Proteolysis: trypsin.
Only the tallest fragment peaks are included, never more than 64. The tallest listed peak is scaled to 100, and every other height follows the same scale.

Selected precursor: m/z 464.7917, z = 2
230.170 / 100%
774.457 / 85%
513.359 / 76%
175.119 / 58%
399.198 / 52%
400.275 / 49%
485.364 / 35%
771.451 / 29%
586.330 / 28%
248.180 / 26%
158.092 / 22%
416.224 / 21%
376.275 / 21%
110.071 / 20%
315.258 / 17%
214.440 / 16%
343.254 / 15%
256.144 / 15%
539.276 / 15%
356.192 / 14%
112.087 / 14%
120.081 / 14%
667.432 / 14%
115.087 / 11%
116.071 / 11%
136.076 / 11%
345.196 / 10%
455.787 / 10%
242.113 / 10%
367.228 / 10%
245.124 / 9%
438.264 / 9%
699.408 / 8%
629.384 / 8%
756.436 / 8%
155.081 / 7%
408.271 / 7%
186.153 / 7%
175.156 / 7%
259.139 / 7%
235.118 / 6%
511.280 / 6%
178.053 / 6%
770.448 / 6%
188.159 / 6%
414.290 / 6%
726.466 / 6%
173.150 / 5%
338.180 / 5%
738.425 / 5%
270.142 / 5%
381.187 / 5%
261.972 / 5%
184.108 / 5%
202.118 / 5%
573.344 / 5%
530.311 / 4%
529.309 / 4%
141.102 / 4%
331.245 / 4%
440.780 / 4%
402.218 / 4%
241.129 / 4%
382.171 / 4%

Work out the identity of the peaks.
112.087 → imm R-17
155.081 → internal-PG
158.092 → y1-17
175.119 → y1
230.170 → whole tag
242.113 → internal-PGS
245.124 → y2-17
315.258 → a1
343.254 → b1
399.198 → y4-17
400.275 → b2
416.224 → y4
455.787 → precursor-18^2+
485.364 → a3
513.359 → b3
529.309 → y5
586.330 → y6
667.432 → b5

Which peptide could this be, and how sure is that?
  [TMT6plex]-LGLPGSR 0.95

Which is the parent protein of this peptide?
Collagen alpha-2(I) chain (COL1A2, P08123), residues 873 to 879.

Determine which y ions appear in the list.
y1, y4, y5 and y6.